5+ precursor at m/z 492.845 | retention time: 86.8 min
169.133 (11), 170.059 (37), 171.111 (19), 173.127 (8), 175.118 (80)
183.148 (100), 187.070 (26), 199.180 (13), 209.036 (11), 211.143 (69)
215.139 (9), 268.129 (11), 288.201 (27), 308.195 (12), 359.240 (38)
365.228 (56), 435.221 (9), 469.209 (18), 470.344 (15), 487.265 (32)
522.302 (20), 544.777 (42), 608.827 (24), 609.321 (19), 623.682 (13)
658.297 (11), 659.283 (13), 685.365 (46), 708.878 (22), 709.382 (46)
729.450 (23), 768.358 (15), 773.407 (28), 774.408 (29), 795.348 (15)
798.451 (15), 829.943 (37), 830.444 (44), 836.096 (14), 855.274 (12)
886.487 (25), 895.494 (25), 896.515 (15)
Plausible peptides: {"IGEDGLWAEDRWHPLYYAIR": "90%"}
Modified residues: none | Elemental formula: C115H162N30O31 | Monoisotopic mass: 2459.2022 Da | Intensity explained: 23% | Cleavages seen: 8 of 19 | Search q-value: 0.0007 | Precursor neutral mass: 2459.189 Da
Labelled peaks: 171.11 = b2, 175.12 = y1, 288.20 = y2, 359.24 = y3, 522.30 = y4, 685.37 = y5, 798.45 = y6, 895.49 = y7

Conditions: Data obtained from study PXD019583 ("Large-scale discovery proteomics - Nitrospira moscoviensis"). The sample was prepared from Nitrospira moscoviensis. Digestion: trypsin. Spectra were acquired on Q Exactive.